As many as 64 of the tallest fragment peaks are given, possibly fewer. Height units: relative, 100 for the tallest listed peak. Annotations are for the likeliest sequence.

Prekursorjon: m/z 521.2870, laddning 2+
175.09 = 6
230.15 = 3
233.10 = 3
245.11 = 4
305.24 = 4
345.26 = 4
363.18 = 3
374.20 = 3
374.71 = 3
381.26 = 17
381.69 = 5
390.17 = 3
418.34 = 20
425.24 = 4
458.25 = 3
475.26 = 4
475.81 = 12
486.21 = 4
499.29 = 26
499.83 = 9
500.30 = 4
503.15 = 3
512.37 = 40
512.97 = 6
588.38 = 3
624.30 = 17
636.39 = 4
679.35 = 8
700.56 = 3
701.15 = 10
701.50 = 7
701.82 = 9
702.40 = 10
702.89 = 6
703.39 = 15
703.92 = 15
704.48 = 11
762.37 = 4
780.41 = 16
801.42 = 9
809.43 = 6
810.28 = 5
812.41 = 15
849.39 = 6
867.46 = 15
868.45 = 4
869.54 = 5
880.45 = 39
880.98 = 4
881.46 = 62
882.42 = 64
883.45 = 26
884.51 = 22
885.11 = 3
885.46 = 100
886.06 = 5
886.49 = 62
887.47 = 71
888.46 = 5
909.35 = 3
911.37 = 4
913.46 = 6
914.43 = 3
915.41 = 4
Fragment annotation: 175.09 (y1), 245.11 (y2-NH3), 390.17 (a1), 418.34 (b1), 475.26 (y5-H2O), 512.37 (precursor-H2O²⁺), 624.30 (y6), 636.39 (b3), 762.37 (b5-H2O), 780.41 (b5), 849.39 (b6-H2O), 867.46 (b6), 868.45 (b6 isotope)
Best match: [TMTpro]-LMSGSSR
How sure: 90%
Competing matches: -
Modifications: a TMTpro tag on the N-terminus
Elemental formula: C36[13C]7H77N11[15N]2O14S
Calculated monoisotopic mass: 1040.5609 Da
Precursor error: -1.4 ppm
Matched intensity: 16%
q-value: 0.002
Species: Homo sapiens
Precursor neutral mass: 1040.559 Da
Residues whose order the peaks leave open: M2-S3, G4-S5

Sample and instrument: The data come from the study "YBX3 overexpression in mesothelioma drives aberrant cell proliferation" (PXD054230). Source organism: Homo sapiens. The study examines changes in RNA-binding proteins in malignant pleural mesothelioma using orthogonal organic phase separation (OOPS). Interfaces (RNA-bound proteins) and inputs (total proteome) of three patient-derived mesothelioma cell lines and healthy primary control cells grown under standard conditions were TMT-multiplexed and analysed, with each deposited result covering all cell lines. Conditions of this sample: material: cultured cells; mixed conditions: mesothelioma patient-derived cell lines 7T, 8T, 13T and healthy primary control cells. Digested with trypsin. The peptide ions were fragmented by CID; the mass spectrometer was Orbitrap Fusion Lumos. Low-resolution MS/MS; allow 0.5 m/z on fragment masses.